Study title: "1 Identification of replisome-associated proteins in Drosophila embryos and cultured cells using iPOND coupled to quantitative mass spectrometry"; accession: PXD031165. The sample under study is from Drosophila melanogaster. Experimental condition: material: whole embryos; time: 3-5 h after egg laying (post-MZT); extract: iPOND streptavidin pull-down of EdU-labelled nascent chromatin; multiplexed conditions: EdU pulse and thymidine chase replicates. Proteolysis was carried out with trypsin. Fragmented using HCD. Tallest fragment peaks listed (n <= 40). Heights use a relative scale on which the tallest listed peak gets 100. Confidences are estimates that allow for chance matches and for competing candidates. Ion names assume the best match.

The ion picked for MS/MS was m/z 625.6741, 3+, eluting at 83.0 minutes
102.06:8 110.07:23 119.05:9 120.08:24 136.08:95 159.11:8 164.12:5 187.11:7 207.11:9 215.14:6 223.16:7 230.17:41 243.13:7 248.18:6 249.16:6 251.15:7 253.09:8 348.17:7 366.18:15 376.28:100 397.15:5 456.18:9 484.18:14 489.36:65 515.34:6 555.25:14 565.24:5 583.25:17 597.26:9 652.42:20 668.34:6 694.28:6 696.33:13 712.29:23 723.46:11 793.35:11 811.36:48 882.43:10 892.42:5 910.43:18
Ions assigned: 376.28: y1, 136.08: imm Y, 489.36: y2, 811.36: b8, 230.17: intact tag, 110.07: imm H, 652.42: y3, 910.43: b9, 583.25: b6, 366.18: int. DHL, 555.25: a6, 696.33: b7, 793.35: b8-H2O, 723.46: y4, 882.43: a9, 102.06: imm E, 159.11: a2, 253.09: int. DH, 243.13: int. LE, 251.15: int. HL, 223.16: int. HL-CO, 187.11: b2, 668.34: a7, 215.14: int. LE-CO, 892.42: b9-H2O, 397.15: int. GSDH, 565.24: b6-H2O
Putative peptide: VSGSDHLDVLEAYLK[TMT6plex] - almost certain, 99%
Modified residues: a TMT 6/10/11-plex tag on K15 | Molecular formula: C81[13C]4H136N19[15N]O27 | Cleavages seen: 9 of 14 | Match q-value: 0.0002 | Source protein: Telomere-associated protein RIF1 (Rif1, Q9XZ34) | Position in protein: 400-414 | Precursor neutral mass: 1874.000 Da | Order not fixed by the main ion series: V1-S2, G3-H6, L10-E11